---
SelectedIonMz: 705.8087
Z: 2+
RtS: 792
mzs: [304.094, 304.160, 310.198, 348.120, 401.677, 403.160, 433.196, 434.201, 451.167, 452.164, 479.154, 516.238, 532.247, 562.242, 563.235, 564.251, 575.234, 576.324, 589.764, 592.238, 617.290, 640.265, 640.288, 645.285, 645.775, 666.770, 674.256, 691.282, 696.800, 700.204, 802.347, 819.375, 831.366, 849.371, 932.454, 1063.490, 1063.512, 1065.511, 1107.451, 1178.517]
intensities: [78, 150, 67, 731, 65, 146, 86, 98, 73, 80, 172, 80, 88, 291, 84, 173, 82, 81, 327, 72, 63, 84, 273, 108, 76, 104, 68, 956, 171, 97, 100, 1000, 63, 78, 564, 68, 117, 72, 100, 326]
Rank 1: MTDMLKEEEER
P(correct): 99%
Elemental formula: C56H95N15O23S2
Matched intensity: 77%
Backbone bonds with an ion: 9 of 10
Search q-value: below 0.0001
Identified fragments:
304.160 y2
348.120 b3
401.677 y6-17(2+)
433.196 y3
479.154 b4
532.247 y8(2+)
562.242 y4
589.764 y9(2+)
592.238 b5
640.288 y10(2+)
674.256 y5-17
691.282 y5
696.800 precursor-18(2+)
802.347 y6-17
819.375 y6
831.366 b7-18
849.371 b7
932.454 y7
1063.512 y8
1107.451 b9
1178.517 y9

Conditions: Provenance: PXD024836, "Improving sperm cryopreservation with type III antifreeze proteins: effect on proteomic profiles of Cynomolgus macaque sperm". Recorded for this sample: organism: Macaca fascicularis; material: sperm. Digestion was done with trypsin. Instrument used: timsTOF Pro.